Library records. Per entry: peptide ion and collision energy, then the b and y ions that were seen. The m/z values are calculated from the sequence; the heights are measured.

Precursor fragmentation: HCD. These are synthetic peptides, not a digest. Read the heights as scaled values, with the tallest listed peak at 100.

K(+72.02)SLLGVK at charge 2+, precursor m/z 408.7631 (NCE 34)
147.113/65 [y1]
246.181/16 [y2]
288.155/25 [b2]
303.203/65 [y3]
401.239/29 [b3]
416.287/43 [y4]
529.371/32 [y5]
571.345/2 [b5]
616.403/100 [y6]

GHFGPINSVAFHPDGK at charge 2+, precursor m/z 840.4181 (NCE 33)
147.113/5 [y1]
195.088/100 [b2]
204.134/20 [y2]
319.161/11 [y3]
342.156/42 [b3]
399.178/15 [b4]
416.214/61 [y4]
536.265/2 [y10++]
553.273/14 [y5]
609.314/4 [b6]
641.333/2 [y12++]
700.341/8 [y6]
723.357/2 [b7]
738.855/3 [b14++]
771.378/13 [y7]
811.907/3 [y15++]
870.447/5 [y8]
909.458/3 [b9]
957.479/8 [y9]
980.495/7 [b10]
1071.522/18 [y10]
1127.563/11 [b11]
1264.622/14 [b12]
1281.659/16 [y12]
1338.680/30 [y13]
1485.749/21 [y14]

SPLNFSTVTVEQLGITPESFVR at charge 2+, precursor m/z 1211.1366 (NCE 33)
175.119/38 [y1]
185.092/25 [b2]
274.187/8 [y2]
298.176/24 [b3]
412.219/44 [b4]
421.256/6 [y3]
508.288/35 [y4]
559.287/40 [b5]
646.320/7 [b6]
734.383/69 [y6]
747.367/6 [b7]
835.431/65 [y7]
846.436/12 [b8]
947.483/8 [b9]
948.515/15 [y8]
1005.531/80 [y18++]
1005.536/80 [y9]
1046.552/4 [b10]
1118.620/37 [y10]
1246.679/38 [y11]
1375.722/73 [y12]
1474.790/38 [y13]
1575.838/100 [y14]
1674.906/34 [y15]
1775.954/23 [y16]
1862.986/32 [y17]

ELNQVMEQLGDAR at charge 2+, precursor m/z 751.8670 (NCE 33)
175.119/31 [y1]
243.134/10 [b2]
246.156/46 [y2]
357.177/8 [b3]
361.183/4 [y3]
418.204/14 [y4]
485.235/9 [b4]
531.289/13 [y5]
584.304/4 [b5]
659.347/17 [y6]
715.344/2 [b6]
788.390/33 [y7]
919.430/100 [y8]
1018.499/43 [y9]
1146.557/14 [y10]
1260.600/11 [y11]

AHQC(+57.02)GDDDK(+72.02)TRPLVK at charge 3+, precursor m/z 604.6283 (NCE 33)
147.113/32 [y1]
209.103/100 [b2]
246.181/10 [y2]
277.611/2 [b5++]
306.713/1 [y5++]
337.162/24 [b3]
357.237/1 [y6++]
359.265/1 [y3]
456.318/13 [y4]
457.295/8 [y7++]
514.809/9 [y8++]
554.214/3 [b5]
572.322/10 [y9++]
612.419/6 [y5]
629.836/2 [y10++]
658.346/9 [y11++]
713.467/15 [y6]
870.920/1 [y14++]
913.583/8 [y7]
1028.610/5 [y8]
1143.637/5 [y9]
1258.664/3 [y10]
1315.685/10 [y11]